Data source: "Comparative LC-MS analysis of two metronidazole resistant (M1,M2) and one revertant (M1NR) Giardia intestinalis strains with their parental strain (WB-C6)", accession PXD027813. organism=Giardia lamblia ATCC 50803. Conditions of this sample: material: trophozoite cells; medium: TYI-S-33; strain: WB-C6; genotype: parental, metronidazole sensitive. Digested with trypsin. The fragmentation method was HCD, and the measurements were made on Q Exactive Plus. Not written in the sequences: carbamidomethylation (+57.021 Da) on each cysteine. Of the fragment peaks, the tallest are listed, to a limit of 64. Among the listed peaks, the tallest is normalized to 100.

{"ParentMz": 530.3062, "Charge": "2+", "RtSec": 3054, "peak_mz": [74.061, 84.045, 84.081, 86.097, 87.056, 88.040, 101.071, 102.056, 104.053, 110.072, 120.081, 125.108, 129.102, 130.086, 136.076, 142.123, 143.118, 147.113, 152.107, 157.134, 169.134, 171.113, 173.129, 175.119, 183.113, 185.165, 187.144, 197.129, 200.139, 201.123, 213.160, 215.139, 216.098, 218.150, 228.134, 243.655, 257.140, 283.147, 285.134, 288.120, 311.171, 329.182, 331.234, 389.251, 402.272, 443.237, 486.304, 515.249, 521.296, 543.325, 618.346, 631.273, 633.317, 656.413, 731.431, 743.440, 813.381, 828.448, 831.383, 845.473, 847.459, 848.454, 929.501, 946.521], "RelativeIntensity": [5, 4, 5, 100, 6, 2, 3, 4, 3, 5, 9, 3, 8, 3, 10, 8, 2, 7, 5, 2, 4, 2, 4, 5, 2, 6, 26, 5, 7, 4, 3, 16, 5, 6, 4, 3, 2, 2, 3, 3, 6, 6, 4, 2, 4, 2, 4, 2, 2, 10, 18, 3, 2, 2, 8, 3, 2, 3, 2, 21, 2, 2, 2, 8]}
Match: LTNLSEALAK
ID confidence: 99%
Calculated mass: 1058.5972 Da
Error: +0.6 ppm
Share of listed intensity explained: 71%
Backbone bonds with an ion: 8 of 9
Species: Giardia intestinalis
Neutral mass: 1058.598 Da
Fragment matches: [(86.097, "imm(L/I)"), (187.144, "a2"), (845.473, "y8"), (618.346, "y6"), (215.139, "b2"), (731.431, "y7"), (129.102, "y1-H2O"), (946.521, "y9"), (200.139, "y2-H2O"), (147.113, "y1"), (329.182, "b3"), (218.150, "y2"), (87.056, "imm(N)"), (311.171, "b3-H2O"), (197.129, "b2-H2O"), (216.098, "int(TN)"), (74.061, "imm(T)"), (84.081, "imm(K-NH3)"), (331.234, "y3"), (228.134, "int(NL)"), (201.123, "y2-NH3"), (84.045, "imm(E-H2O)"), (402.272, "y4"), (102.056, "imm(E)"), (130.086, "y1-NH3"), (288.120, "int(SEA)"), (828.448, "y8-NH3"), (929.501, "y9-NH3"), (521.296, "precursor-H2O++")]